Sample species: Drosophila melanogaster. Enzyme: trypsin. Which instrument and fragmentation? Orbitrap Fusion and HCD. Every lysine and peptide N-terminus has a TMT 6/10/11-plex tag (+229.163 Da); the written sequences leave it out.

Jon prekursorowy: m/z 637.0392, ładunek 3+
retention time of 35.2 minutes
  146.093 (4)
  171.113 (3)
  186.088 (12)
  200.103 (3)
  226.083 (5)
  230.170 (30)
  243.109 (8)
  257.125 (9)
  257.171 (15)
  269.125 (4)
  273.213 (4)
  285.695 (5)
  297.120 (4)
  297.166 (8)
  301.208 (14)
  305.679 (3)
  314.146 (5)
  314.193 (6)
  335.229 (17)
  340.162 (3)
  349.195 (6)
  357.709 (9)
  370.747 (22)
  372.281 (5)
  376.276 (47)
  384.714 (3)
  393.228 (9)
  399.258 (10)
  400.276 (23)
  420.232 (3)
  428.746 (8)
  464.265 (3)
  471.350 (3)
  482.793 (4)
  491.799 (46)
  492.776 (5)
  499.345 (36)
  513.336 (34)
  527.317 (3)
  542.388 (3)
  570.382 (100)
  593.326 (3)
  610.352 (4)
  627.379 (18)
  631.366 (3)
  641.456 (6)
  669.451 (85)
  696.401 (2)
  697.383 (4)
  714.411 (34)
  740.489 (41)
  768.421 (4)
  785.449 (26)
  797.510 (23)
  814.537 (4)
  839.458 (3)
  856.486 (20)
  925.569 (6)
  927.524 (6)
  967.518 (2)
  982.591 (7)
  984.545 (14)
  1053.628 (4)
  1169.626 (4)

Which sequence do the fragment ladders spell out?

Precursor (3+) at m/z 637.0392: neutral mass 1908.096 Da.

y fragments, read from the C-terminus, starting with one water and one proton (19.018):
y1 376.276: +357.258 = K(+229.16)
y2 513.336: +137.060 = H
y3 627.379: +114.043 = N
y4 714.411: +87.032 = S
y5 785.449: +71.038 = A
y6 856.486: +71.037 = A
y7 927.524: +71.038 = A
y8 984.545: +57.021 = G
y10 1169.626: +185.081 = a gap, perhaps A + N, or G + Q
Final y -> MH+: 739.48 = a stretch of undetermined residues

b series, read from the N-terminus, starting from a proton (1.007):
b1 301.208: +300.201 = A with the terminal +229.16
b2 400.276: +99.068 = V
b3 499.345: +99.069 = V
b4 570.382: +71.037 = A
b5 669.451: +99.069 = V
b6 740.489: +71.038 = A
b7 797.510: +57.021 = G
b8 925.569: +128.059 = Q
b9 982.591: +57.022 = G
b10 1053.628: +71.037 = A

matched_peptide = AVVAVAGQGAAASNHK; calculated_mass = 1908.095 Da.

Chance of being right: 0.99
Fragment ions: int(VA) = 171.113, int(GQ) = 186.088, int(GAA) = 200.103, intact tag = 230.170, int(GQG) = 243.109, int(AGQ) = 257.125, y2^2 = 257.171, a1 = 273.213, b1 = 301.208, y3-NH3^2 = 305.679, int(AGQG) = 314.146, y3^2 = 314.193, y4-NH3^2 = 349.195, y4^2 = 357.709, a2 = 372.281, y1 = 376.276, y5-NH3^2 = 384.714, y5^2 = 393.228, b2 = 400.276, y6-NH3^2 = 420.232, y6^2 = 428.746, y7^2 = 464.265, a3 = 471.350, y8^2 = 492.776, b3 = 499.345, y2 = 513.336, a4 = 542.388, b4 = 570.382, y3-NH3 = 610.352, y3 = 627.379, precursor-NH3^3 = 631.366, a5 = 641.456, b5 = 669.451, y4-H2O = 696.401, y4-NH3 = 697.383, y4 = 714.411, b6 = 740.489, y5-NH3 = 768.421, y5 = 785.449, b7 = 797.510, y6-NH3 = 839.458, y6 = 856.486, b8 = 925.569, y7 = 927.524, y8-NH3 = 967.518, b9 = 982.591, y8 = 984.545, b10 = 1053.628, y10 = 1169.626